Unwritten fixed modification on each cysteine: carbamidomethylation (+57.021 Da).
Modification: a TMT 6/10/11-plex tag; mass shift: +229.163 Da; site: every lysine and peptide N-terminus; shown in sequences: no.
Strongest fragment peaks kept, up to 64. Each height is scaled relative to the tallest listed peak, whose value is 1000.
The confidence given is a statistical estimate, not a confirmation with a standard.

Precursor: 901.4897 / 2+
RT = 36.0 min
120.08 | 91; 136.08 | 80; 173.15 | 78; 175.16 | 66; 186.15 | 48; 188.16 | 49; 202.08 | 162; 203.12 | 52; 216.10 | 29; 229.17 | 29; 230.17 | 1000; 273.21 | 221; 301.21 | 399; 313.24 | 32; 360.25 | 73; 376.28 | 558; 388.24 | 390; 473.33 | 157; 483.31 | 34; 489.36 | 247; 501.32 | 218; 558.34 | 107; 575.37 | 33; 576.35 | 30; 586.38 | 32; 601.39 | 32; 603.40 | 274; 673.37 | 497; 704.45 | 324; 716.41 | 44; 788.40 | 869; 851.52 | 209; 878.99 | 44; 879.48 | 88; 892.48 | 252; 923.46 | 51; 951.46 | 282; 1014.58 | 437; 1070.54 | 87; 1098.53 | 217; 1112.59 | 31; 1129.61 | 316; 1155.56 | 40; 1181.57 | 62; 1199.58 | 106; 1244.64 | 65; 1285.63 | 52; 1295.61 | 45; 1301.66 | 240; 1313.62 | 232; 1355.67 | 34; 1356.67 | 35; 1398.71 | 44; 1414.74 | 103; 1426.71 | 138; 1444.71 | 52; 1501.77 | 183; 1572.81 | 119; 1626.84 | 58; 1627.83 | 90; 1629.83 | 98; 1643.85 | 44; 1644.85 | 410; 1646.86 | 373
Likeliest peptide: ASLGDDYFTNLK
Chance of being right: 0.99
PTMs: only the fixed ones | Precursor mass error: -0.8 ppm | Explained intensity: 80% | Cleavages seen: 11 of 11 | Observed mass: 1800.965 Da | Order not shown by the fragments: none
Peak assignments:
376.28 → y1
489.36 → y2
603.40 → y3
704.45 → y4
851.52 → y5
1014.58 → y6
1129.61 → y7
1244.64 → y8
1301.66 → y9
1414.74 → y10
1501.77 → y11
301.21 → b1
388.24 → b2
501.32 → b3
558.34 → b4
673.37 → b5
788.40 → b6
951.46 → b7
1098.53 → b8
1199.58 → b9
1313.62 → b10
1426.71 → b11
586.38 → y3-17
1112.59 → y7-17
483.31 → b3-18
1181.57 → b9-18
1295.61 → b10-18
273.21 → a1
360.25 → a2
473.33 → a3
923.46 → a7
1070.54 → a8
1285.63 → a10
1398.71 → a11
892.48 → p-18^2
216.10 → internal TN
120.08 → immonium F
136.08 → immonium Y
230.17 → whole tag

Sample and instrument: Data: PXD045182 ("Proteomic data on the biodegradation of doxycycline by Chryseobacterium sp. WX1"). This sample is of Chryseobacterium sp. P567 origin. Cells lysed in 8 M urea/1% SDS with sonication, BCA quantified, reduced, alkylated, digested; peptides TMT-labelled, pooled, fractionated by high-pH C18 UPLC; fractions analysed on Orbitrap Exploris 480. Experimental condition: strain: WX1; material: cells; time: 24 h; medium: doxycycline degradation medium. The digesting enzyme was trypsin. Note that the data were acquired on Orbitrap Exploris 480 with HCD fragmentation.